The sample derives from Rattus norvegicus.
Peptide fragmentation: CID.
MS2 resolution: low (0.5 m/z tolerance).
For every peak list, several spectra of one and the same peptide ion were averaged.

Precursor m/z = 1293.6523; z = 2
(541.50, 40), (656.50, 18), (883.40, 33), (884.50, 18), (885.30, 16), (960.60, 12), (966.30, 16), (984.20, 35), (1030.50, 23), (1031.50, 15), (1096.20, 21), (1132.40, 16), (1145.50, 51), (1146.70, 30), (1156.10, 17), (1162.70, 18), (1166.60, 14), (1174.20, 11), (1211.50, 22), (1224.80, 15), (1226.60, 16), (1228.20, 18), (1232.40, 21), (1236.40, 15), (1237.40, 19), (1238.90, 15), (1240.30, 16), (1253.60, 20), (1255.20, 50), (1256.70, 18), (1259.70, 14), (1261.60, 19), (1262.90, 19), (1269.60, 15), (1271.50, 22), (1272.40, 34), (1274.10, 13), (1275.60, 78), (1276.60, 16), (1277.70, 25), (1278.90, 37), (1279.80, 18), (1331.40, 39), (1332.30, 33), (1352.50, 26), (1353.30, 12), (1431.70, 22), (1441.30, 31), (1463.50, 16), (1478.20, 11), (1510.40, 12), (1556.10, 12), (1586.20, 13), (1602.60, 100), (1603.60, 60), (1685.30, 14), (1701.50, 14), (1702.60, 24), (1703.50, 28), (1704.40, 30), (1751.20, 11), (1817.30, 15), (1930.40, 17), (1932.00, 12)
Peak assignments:
883.40,y8
884.50,y8+i
966.30,b9-H2O
984.20,b9
1030.50,y9
1031.50,y9+i
1145.50,y10
1146.70,y10+i
1237.40,b12-H2O
1255.20,b12
1331.40,y11
1332.30,y11+i
1441.30,b13
1602.60,y14
1603.60,y14+i
1701.50,y15
1703.50,b15
1704.40,b15+i
Call: IEDALDDLVGDVWDFNLDPIALK (confidence 99%)
Intensity explained: 41%; Bond coverage: 6 of 22; Order not shown by the fragments: I1-L8, G10-V12, N16-K23